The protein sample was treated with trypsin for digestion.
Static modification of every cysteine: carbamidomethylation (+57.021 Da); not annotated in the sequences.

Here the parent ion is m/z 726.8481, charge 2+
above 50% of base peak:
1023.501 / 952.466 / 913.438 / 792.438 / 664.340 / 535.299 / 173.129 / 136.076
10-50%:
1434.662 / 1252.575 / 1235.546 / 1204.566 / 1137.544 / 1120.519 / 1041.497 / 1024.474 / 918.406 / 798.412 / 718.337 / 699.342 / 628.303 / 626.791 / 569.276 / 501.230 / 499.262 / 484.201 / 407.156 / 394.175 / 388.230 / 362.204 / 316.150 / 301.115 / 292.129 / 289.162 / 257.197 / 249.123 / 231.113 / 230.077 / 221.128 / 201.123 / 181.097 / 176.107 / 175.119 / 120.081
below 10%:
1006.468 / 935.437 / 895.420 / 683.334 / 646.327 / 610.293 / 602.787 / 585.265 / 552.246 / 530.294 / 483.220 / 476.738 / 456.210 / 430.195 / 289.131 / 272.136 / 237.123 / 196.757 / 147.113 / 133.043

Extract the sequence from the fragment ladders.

Neutral precursor mass: 1451.682 Da, from m/z 726.8481 at charge 2+.

With water plus a proton (19.018) as the starting point, the y ladder from the C-terminus reads:
y1 175.119: +156.101 = R
y2 289.162: +114.043 = N
y3 388.230: +99.068 = V
y4 535.299: +147.069 = F
y5 664.340: +129.041 = E
y6 792.438: +128.098 = K
y7 952.466: +160.028 = C(+57.02)
y8 1023.501: +71.035 = A
y9 1137.544: +114.043 = N
y10 1252.575: +115.031 = D
Interval from the last y ion to the full peptide (MH+): 200.11 = a gap consistent with L/I + S, or T + V

b ions in order from the N-terminus, measured from a proton (1.007):
b2 201.123: +200.116 = a gap consistent with L/I + S, or T + V
b3 316.150: +115.027 = D
b4 430.195: +114.045 = N
b5 501.230: +71.035 = A
b(n) 918.406: +417.176 = an unassigned stretch

Sequence with mass gaps: (200.116 Da)DNACKEFVNR.

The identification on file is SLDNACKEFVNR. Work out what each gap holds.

Gap 200.116 -> SL (200.116)
Its calculated mass is 1451.683 Da, and the precursor gives 1451.682.

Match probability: 99%
Matched peaks:
F immonium 120.081
C(cam) immonium 133.043
a2 173.129
y1 175.119
b2 201.123
int. DN 230.077
y2-NH3 272.136
int. CK 289.131
y2 289.162
int. DNA 301.115
b3 316.150
y3 388.230
b4 430.195
y7++ 476.738
b5-H2O 483.220
b5-NH3 484.201
b5 501.230
y4 535.299
y9++ 569.276
y10++ 626.791
y5-H2O 646.327
y5 664.340
y11++ 683.334
precursor-NH3++ 718.337
y6 792.438
b8 918.406
y7-NH3 935.437
y7 952.466
y8-NH3 1006.468
y8 1023.501
y9-NH3 1120.519
y9 1137.544
y10-NH3 1235.546
y10 1252.575